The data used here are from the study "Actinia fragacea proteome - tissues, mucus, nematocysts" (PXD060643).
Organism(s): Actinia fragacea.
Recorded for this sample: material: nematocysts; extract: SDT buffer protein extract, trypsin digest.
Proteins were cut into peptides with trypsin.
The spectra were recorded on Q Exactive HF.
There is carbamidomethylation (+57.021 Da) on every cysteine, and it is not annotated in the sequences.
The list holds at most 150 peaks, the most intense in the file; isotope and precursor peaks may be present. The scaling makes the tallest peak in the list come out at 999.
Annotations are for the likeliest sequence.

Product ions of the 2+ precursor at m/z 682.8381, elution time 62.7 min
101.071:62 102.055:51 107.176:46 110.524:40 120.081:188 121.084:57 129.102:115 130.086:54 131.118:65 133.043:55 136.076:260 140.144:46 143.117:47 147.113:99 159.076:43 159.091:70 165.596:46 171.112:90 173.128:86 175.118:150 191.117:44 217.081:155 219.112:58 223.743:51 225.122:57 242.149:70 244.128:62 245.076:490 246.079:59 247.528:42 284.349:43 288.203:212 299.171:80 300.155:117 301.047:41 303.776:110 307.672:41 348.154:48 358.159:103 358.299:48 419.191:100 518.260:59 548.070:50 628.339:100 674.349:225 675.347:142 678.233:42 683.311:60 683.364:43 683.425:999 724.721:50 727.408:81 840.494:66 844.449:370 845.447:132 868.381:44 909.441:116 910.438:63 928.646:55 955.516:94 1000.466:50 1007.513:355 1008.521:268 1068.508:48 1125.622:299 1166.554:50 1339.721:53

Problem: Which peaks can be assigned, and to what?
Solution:
175.118 → y1 +R
288.203 → y2 +L
674.349 → y6
844.449 → y8 +GI
1007.513 → y9 +Y
245.076 → b2 +DE
358.159 → b3 +I
217.081 → a2
143.117 → int. GI-CO
171.112 → int. GI
242.149 → int. GIA
300.155 → int. ADL
102.055 → immonium E
136.076 → immonium Y
246.079 → b2 iso1
675.347 → y6 iso1
845.447 → y8 iso1
1008.521 → y9 iso1

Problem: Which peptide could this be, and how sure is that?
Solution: DEIYGIAEADLR
Reliability: confident, 99%